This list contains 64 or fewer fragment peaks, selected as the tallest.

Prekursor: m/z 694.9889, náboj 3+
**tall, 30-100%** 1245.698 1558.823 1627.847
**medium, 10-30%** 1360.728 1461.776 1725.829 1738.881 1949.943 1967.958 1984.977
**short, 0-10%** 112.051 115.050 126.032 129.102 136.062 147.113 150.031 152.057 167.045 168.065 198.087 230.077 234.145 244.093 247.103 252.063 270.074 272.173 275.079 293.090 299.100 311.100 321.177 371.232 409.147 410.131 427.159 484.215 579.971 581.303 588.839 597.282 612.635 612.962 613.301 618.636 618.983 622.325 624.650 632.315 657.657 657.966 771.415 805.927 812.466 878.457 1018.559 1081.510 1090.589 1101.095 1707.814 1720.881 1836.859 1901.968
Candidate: GGDQS(ph)PTDARPSLVGMLSSK
Confidence in the match: almost certain, 99%
Molecular formula: C82H140N25O34PS
Monoisotopic mass: 2081.9453 Da
Mass error: -0.2 ppm
Matched intensity: 62%
Bonds covered: 12 of 19
Protein's organism: Exaiptasia diaphana
Precursor neutral mass: 2081.945 Da
Residues whose order the peaks leave open: A9-R10, P11-V14, G15-L17
Ions assigned:
115.05 b2
129.10 y1-H2O
147.11 y1
230.08 b3
234.15 y2
244.09 internal-DQ
321.18 y3
427.16 b5-H3PO4
484.22 b10-H3PO4²⁺
618.64 y17³⁺
622.33 y6
878.46 y17-H3PO4²⁺
1018.56 y10
1245.70 y12
1360.73 y13
1461.78 y14
1558.82 y15
1627.85 y16-H3PO4
1707.81 y16-H2O
1725.83 y16
1836.86 y17-NH3

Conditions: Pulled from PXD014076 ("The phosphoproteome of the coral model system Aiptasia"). Sample source (organism): Exaiptasia diaphana. The sample: material: whole anemones; extract: TiO2 phosphopeptide enrichment after high pH fractionation. Proteins were digested with trypsin. Multiply charged fragments may be listed at their singly charged m/z, since the data were charge-deconvoluted.